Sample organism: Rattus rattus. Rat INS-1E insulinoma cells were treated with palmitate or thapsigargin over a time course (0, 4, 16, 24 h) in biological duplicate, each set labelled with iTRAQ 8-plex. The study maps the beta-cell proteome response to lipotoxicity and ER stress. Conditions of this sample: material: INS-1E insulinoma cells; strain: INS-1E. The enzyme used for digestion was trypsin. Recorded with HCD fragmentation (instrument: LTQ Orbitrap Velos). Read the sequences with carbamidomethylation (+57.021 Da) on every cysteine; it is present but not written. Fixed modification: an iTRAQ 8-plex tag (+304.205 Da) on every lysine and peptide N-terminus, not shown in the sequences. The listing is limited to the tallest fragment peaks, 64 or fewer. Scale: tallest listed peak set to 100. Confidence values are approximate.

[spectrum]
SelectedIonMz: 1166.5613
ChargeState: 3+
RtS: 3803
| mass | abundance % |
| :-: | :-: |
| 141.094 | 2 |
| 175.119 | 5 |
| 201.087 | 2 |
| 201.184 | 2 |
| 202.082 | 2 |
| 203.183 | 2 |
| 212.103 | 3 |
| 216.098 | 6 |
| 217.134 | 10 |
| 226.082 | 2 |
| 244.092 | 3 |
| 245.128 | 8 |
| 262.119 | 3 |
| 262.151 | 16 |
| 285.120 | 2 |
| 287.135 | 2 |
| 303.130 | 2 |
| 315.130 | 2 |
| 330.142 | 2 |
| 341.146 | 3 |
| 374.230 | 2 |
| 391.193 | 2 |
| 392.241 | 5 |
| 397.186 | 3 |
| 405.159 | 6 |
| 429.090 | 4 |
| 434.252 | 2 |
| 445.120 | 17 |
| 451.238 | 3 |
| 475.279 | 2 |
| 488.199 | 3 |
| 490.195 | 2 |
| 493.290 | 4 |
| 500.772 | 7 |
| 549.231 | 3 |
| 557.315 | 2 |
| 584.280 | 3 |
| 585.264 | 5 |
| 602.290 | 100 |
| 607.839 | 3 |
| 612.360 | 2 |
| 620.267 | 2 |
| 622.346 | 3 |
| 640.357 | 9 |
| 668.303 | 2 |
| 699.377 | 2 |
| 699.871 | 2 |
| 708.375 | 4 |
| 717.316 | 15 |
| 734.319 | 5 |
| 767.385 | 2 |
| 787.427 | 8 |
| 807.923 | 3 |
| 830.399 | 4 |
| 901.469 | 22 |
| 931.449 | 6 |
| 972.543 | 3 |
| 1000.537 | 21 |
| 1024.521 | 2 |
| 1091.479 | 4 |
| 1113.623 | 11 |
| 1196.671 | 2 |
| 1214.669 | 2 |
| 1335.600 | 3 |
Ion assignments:
  175.119 y(1)
  262.151 y(2)
  391.193 y(3)
  602.290 y(5)
  717.316 y(6)
  830.399 y(7)
  931.449 y(8)
  1091.479 y(9)
  1335.600 y(11)
  668.303 y(11)++
  392.241 b(1)
  493.290 b(2)
  640.357 b(3)
  787.427 b(4)
  901.469 b(5)
  1000.537 b(6)
  1113.623 b(7)
  1214.669 b(8)
  584.280 y(5)-H2O
  585.264 y(5)-NH3
  475.279 b(2)-H2O
  622.346 b(3)-H2O
  1196.671 b(8)-H2O
  612.360 a(3)
  972.543 a(6)
  201.087 int(AE)
  202.082 int(NS)
  212.103 int(PN)
  216.098 int(TN)
  217.134 int(FP-CO)
  226.082 int(EN-H2O)
  244.092 int(EN)
  245.128 int(FP)
  262.119 int(FN)
  285.120 int(TNS-H2O)
  287.135 int(SQA)
  303.130 int(TNS)
  315.130 int(AEN)
  330.142 int(NSQ)
  341.146 int(PNE)
  405.159 int(PFC)
  490.195 int(CTID)
  734.319 int(PFCTID)
First choice: STFFNVLTNSQASAENFPFCTIDPNESR
Confidence in the match: secure
Mods: only the fixed ones | Calculated mass: 3496.6512 Da | Share of listed intensity explained: 82% | Backbone bonds with an ion: 17 of 27 | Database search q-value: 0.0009 | From protein: Obg-like ATPase 1 (Ola1, A0JPJ7) | Neutral mass: 3496.662 Da